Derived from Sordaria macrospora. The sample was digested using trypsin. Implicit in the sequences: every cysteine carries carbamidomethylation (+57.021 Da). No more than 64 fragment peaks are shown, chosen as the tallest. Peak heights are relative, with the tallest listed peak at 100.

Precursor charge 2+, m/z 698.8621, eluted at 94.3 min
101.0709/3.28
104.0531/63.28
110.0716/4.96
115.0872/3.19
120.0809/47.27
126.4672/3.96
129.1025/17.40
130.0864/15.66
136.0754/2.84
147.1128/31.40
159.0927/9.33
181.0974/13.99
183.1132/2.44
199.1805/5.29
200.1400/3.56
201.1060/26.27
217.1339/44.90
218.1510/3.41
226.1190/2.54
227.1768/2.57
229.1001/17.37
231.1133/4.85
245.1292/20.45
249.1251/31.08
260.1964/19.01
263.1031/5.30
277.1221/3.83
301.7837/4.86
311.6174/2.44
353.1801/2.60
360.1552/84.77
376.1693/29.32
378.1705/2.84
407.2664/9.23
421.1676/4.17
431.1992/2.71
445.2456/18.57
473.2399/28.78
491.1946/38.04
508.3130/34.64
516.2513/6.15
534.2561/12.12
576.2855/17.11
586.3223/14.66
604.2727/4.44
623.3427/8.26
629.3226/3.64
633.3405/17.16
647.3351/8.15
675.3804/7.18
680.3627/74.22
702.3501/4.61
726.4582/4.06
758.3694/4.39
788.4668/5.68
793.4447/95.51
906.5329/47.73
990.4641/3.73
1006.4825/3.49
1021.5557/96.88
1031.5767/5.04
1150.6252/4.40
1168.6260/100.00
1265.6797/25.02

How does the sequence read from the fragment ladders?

A neutral mass of 1395.710 Da follows from the precursor at m/z 698.8621 with charge 2+.

The y ions, taken from the C-terminus, build up from water plus a proton (19.018):
y1 147.1128: +128.0950 = K
y2 260.1964: +113.0836 = L/I
y3 407.2664: +147.0700 = F
y4 508.3130: +101.0466 = T
y5 623.3427: +115.0297 = D
y6 680.3627: +57.0200 = G
y7 793.4447: +113.0820 = L/I
y8 906.5329: +113.0882 = L/I
y9 1021.5557: +115.0228 = D
y10 1168.6260: +147.0703 = F
y11 1265.6797: +97.0537 = P
Beyond the last y ion, up to the whole peptide (MH+): 131.04 = M

b series, read from the N-terminus, starting from a proton (1.007):
b2 229.1001: +228.0928 = a gap that may be D + L/I, or E + V, or M + P, or N + N (this step gives no order)
b3 376.1693: +147.0692 = F
b4 491.1946: +115.0253 = D
b5 604.2727: +113.0781 = L/I
b(n) 990.4641: +386.1914 = residues not identified by this step
Taking water and the last b ion from MH+ leaves 388.24 = residues not identified by this step

This spectrum was matched to MPFDILGDTFLK, which has a computed mass of 1395.711 Da. Note that the steps do not separate L from I.

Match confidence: almost certain
Assignments:
104.0531: imm. M
120.0809: imm. F
129.1025: y1-H2O
130.0864: y1-NH3
147.1128: y1
199.1805: int(IL-CO)
201.1060: a2
217.1339: int(PF-CO)
227.1768: int(IL)
229.1001: b2
231.1133: int(TF-H2O)
245.1292: int(PF)
249.1251: int(TF)
260.1964: y2
263.1031: int(FD)
360.1552: int(PFD)
376.1693: b3
407.2664: y3
473.2399: int(PFDI)
491.1946: b4
508.3130: y4
576.2855: a5
586.3223: int(PFDIL)
604.2727: b5
623.3427: y5
633.3405: y11²⁺
680.3627: y6
793.4447: y7
906.5329: y8
990.4641: b9
1021.5557: y9
1150.6252: y10-H2O
1168.6260: y10
1265.6797: y11